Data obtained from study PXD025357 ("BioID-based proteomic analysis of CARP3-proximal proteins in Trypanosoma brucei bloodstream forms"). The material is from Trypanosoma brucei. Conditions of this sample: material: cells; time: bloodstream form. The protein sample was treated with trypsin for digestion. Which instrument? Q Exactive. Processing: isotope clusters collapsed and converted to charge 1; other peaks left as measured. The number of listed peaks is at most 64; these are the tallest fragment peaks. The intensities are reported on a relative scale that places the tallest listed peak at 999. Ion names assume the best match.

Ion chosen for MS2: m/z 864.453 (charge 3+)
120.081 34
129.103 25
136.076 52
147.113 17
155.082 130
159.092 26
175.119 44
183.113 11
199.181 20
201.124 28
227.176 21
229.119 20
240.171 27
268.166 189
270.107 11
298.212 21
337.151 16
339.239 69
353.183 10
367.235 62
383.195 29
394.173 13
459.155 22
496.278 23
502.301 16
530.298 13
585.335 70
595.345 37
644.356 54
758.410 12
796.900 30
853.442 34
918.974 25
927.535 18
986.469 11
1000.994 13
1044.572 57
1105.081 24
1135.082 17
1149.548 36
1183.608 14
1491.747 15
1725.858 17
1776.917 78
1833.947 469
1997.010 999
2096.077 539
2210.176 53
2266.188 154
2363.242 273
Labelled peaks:
* 175.119 = y1 +R
* 1149.548 = y10
* 1491.747 = y13 +SVR
* 796.900 = y14(2+) +T
* 853.442 = y15(2+) +L
* 1776.917 = y16 +A
* 1833.947 = y17 +G
* 1997.010 = y18 +Y
* 2096.077 = y19 +V
* 1105.081 = y20(2+) +L
* 2266.188 = y21 +G
* 2363.242 = y22 +P
* 229.119 = b2 +LD
* 383.195 = b4 +PG
* 496.278 = b5 +L
* 595.345 = b6 +V
* 758.410 = b7 +Y
* 201.124 = a2
* 155.082 = internal PG
* 268.166 = internal PGL
* 270.107 = internal DPG
* 367.235 = internal PGLV
* 530.298 = internal PGLVY
* 120.081 = imm(F)
* 136.076 = imm(Y)
* 159.092 = imm(W)
Peptide: LDPGLVYGALTSVRPMPAWSTFGR - 99%
PTMs: none; Explained intensity: 84%; Bonds covered: 12 of 23; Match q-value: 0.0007; Protein: Translation initiation factor, putative (Tb05.26K5.1010, Q57ZT3); Position in protein: 183-206